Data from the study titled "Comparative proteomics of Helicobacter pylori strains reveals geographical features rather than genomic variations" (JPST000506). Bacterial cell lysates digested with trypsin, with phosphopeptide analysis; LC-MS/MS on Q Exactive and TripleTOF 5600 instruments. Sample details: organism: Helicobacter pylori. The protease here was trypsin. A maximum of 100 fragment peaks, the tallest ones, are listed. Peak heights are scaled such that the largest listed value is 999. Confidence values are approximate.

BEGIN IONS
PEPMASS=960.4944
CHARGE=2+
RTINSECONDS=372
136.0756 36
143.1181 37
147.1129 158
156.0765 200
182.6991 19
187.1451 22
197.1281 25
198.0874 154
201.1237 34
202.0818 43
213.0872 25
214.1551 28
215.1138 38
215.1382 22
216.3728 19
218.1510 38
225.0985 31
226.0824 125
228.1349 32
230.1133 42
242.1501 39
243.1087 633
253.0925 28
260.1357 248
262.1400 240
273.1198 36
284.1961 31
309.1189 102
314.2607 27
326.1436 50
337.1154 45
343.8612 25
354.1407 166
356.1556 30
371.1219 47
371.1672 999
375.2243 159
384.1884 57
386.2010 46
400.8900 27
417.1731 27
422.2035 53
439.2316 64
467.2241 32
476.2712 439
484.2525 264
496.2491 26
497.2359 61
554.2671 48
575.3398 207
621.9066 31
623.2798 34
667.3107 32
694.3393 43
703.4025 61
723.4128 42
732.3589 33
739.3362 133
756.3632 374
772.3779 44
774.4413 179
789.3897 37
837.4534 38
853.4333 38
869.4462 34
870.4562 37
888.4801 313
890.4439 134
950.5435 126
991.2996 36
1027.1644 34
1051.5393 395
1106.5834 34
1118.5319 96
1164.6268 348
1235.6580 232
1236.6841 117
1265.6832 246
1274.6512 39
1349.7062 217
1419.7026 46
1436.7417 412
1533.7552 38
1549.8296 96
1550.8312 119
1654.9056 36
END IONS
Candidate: (cam)-ANQLSNALYNAQVTLDK
Assignment confidence: 0.60
Measured neutral mass: 1918.974 Da
Peak annotations:
y1 +K 147.1129
y2 +D 262.1400
y3 +L 375.2243
y4 +T 476.2712
y5 +V 575.3398
y6 +Q 703.4025
y7 +A 774.4413
y8 +N 888.4801
y9 +Y 1051.5393
y10 +L 1164.6268
y11 +A 1235.6580
y12 +N 1349.7062
y13 +S 1436.7417
y14 +L 1549.8296
b2 +(cam)-AN 243.1087
b3 +Q 371.1672
b4 +L 484.2525
b7 +SNA 756.3632
b8 +L 869.4462
y13-NH3 1419.7026
b2-H2O 225.0985
b2-NH3 226.0824
b3-NH3 354.1407
b4-NH3 467.2241
b6-H2O 667.3107
b7-NH3 739.3362
a2 215.1138
int. TL-CO 187.1451
int. TL-H2O 197.1281
int. LS 201.1237
int. SN 202.0818
int. QL-CO 214.1551
int. TL 215.1382
int. QV 228.1349
int. QL 242.1501
int. SNA 273.1198
int. LSNA 386.2010
imm. Y 136.0756
b8 iso1 870.4562
y14 iso1 1550.8312